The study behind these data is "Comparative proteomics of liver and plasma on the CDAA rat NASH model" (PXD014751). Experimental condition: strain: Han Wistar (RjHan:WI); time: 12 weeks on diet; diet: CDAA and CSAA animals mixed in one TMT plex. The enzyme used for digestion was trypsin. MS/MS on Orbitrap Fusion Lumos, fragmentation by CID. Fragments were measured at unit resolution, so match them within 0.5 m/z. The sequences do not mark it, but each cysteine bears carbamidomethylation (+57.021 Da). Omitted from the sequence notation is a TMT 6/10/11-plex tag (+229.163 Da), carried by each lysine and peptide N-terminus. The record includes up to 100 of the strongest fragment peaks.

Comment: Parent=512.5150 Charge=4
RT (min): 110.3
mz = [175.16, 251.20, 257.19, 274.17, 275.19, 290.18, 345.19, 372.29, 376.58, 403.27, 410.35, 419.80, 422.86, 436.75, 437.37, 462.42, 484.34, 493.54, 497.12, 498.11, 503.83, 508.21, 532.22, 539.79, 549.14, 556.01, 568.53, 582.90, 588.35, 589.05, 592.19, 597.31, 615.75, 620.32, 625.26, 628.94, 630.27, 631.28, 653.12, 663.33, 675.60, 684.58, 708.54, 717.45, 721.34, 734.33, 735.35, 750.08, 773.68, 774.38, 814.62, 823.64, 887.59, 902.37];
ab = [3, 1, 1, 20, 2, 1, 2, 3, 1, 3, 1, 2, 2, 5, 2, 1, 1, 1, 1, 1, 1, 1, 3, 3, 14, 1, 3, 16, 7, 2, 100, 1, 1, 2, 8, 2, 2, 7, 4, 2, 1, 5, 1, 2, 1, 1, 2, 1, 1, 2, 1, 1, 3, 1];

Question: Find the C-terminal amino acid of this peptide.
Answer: R, arginine.

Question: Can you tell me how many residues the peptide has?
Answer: 14 amino acid residues.

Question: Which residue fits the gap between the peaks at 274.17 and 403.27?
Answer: Delta = 129.10; match: glutamate (E) (residue mass 129.04).

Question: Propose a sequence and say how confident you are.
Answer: DRLEEVREQMEEVR
Match probability: 99%
Other candidates: none

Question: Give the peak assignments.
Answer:
175.16 y1
274.17 y2
372.29 b4^2
403.27 y3
436.75 b5^2
532.22 y4
549.14 b11^3
588.35 y9^2
592.19 b12^3
625.26 b13^3
628.94 b8^2
653.12 y10^2
663.33 y5
887.59 b12^2

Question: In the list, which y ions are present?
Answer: y1, y2, y3, y4, y5, y9 and y10.

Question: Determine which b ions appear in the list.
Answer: b4, b5, b8, b11, b12 and b13.

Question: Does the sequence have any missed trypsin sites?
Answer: 2 found, after R2 and R7.